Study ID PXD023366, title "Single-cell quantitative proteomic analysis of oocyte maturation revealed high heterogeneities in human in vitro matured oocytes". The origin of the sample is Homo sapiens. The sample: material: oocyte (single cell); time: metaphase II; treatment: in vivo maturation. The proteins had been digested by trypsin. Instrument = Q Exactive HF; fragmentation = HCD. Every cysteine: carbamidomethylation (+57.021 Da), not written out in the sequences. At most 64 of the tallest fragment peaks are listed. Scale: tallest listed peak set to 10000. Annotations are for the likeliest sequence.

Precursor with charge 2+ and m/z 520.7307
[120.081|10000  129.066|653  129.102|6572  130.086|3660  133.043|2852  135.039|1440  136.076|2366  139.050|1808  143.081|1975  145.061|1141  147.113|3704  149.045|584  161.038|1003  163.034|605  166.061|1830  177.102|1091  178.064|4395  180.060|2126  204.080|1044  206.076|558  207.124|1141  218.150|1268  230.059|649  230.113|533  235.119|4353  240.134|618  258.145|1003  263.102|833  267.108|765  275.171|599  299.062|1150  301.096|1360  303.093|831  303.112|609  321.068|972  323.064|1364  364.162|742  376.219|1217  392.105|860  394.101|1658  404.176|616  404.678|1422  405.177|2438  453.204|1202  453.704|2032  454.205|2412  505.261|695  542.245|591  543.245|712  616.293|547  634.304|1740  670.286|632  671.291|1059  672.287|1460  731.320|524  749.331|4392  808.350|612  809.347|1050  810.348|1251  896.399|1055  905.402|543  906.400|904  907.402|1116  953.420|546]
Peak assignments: y1 +K (147.113), y2 +Q (275.171), y3 +T (376.219), y4 +E (505.261), y5 +E (634.304), y6 +D (749.331), y7 +F (896.399), y8 +G (953.420), b2 +SG (145.061), y1-H2O (129.102), y1-NH3 (130.086), y2-NH3 (258.145), y5-H2O (616.293), y6-H2O (731.320), immonium F (120.081)
Peptide: SGFDEETQK (99%)
Calculated mass: 1039.4458 Da | Bonds covered: 8 of 8 | From protein: NACHT, LRR and PYD domains-containing protein 9 (NLRP9, Q7RTR0) | Species: Homo sapiens | Order not shown by the fragments: none